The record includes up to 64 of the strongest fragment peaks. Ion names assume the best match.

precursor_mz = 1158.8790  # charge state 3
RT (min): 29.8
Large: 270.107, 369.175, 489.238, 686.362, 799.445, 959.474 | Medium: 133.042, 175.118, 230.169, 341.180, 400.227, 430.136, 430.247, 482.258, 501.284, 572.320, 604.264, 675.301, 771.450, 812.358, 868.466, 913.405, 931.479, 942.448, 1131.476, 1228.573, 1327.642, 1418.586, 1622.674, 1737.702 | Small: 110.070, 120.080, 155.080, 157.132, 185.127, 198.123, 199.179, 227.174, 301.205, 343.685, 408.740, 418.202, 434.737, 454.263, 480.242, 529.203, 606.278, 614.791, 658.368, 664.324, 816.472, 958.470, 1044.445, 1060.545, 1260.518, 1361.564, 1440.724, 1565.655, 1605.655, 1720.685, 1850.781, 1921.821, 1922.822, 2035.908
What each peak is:
| m/z | ion |
|---|---|
| 959.47 | b7 |
| 270.11 | internal-PGD |
| 799.45 | b6 |
| 686.36 | b5 |
| 489.24 | y4 |
| 369.18 | internal-PGDV |
| 1228.57 | b10 |
| 931.48 | a7 |
| 572.32 | b4 |
| 133.04 | Imm-C(cam) |
| 1622.67 | y15 |
| 430.14 | internal-C(+57.02)PGD |
| 175.12 | y1 |
| 675.30 | y6 |
| 501.28 | b3 |
| 1418.59 | y13 |
| 812.36 | y7 |
| 1327.64 | b11 |
| 1131.48 | y10 |
| 913.41 | y8 |
| 430.25 | b2 |
| 482.26 | internal-PGDVI |
| 1737.70 | y16 |
| 604.26 | y5 |
| 771.45 | a6 |
| 942.45 | b7-NH3 |
| 230.17 | tag ion |
| 110.07 | Imm-H |
| 1440.72 | b12 |
| 1922.82 | y18 isotope |
| 1260.52 | y11 |
| 1044.45 | y9 |
| 120.08 | Imm-F |
| 1850.78 | y17 |
| 1361.56 | y12 |
| 157.13 | internal-LA-CO |
| 227.17 | internal-IL |
| 658.37 | a5 |
| 301.21 | b1 |
| 1921.82 | y18 |
| 155.08 | internal-PG |
| 1565.66 | y14 |
| 1720.69 | y16-NH3 |
| 1605.66 | y15-NH3 |
| 199.18 | internal-IL-CO |
| 418.20 | y3 |
| 185.13 | internal-LA |
ID: (+229.16)-AEAANLC(+57.02)PGDVILAIDGFGTESMTHADAQDR
Match probability: 0.99
Not ruled out: -
Mods: a TMT 6/10/11-plex tag on the N-terminus and carbamidomethylation on C7
Chemical formula: C143[13C]4H233N40[15N]O52S2
Calculated mass: 3473.6394 Da
Error: -7.0 ppm
Share of listed intensity explained: 88%
Backbone bonds with an ion: 27 of 30
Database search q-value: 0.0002
Neutral mass: 3473.615 Da
Residues whose order the peaks leave open: P8-D10, Q29-D30

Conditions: Protein cleavage by trypsin. Which fragmentation method? HCD.